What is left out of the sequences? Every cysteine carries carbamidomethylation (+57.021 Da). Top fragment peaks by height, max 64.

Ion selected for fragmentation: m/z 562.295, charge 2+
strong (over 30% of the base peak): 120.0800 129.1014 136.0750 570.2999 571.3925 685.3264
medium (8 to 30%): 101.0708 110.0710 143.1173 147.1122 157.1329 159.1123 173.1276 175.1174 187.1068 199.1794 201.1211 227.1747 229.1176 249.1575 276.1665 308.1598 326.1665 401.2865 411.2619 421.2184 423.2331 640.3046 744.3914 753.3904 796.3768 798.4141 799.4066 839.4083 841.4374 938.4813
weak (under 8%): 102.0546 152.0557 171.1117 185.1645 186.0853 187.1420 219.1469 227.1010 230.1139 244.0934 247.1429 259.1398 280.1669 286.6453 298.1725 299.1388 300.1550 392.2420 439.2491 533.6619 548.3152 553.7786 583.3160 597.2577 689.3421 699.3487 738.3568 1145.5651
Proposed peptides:
#1 (-17.03)-QTIIDFFTR (near certain, 99%)
Mods: cyclisation to pyroglutamate on the N-terminus | Chemical formula: C53H78N12O15 | Theoretical neutral mass: 1122.5710 Da | Matched intensity: 36% | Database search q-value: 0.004 | Neutral mass: 1122.575 Da | Order not shown by the fragments: Q1-I3
Assignments:
- y5, 685.3264
- imm(F), 120.0800
- y4, 570.2999
- y1, 175.1174
- y6, 798.4141
- y3, 423.2331
- b3-18, 308.1598
- y2, 276.1665
- imm(Q), 101.0708
- b3, 326.1665
- y2-17, 259.1398
- p-17^2, 553.7786
- b4, 439.2491
- a3, 298.1725

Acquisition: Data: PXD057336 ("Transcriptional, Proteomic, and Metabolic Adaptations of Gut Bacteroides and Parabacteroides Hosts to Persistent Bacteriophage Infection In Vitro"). Protein digestion was performed with trypsin. Acquisition details: instrument Orbitrap Exploris 480, fragmentation HCD.